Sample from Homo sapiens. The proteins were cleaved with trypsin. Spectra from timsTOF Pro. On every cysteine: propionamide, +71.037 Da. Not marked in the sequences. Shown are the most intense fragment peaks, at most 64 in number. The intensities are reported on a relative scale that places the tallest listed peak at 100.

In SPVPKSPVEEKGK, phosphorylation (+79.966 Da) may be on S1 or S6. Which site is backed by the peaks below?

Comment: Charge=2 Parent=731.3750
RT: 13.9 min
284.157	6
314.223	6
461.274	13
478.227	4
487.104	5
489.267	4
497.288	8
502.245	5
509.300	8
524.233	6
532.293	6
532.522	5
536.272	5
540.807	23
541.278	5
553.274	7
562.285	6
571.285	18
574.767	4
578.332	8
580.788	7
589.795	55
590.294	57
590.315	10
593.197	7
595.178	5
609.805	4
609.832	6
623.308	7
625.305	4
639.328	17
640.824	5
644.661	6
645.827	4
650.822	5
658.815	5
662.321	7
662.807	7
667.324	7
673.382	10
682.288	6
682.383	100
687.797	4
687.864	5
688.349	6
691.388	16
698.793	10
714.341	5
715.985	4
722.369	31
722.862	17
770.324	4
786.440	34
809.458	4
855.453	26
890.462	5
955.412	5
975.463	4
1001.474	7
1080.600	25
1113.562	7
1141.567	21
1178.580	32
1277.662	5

The site is S6: SPVPKS[Phospho]PVEEKGK. The ions y10++ at 589.795, y11++ at 639.328 and y10 at 1178.580 fit S6 and not S1.

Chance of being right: 0.99
Fragment assignments: b3 = 284.157, y4 = 461.274, b5 = 509.300, y10-H3PO4++ = 540.807, y9++ = 541.278, b6-H3PO4 = 578.332, y10-H2O++ = 580.788, y10++ = 589.795, y10++ isotope = 590.294, y5 = 590.315, y11++ = 639.328, precursor-H3PO4++ = 682.383, y12++ = 687.864, precursor-H2O++ = 722.369, precursor-NH3++ = 722.862, y7 = 786.440, y8-H3PO4 = 855.453, b9 = 1001.474, y10-H3PO4 = 1080.600, y10 = 1178.580, y11 = 1277.662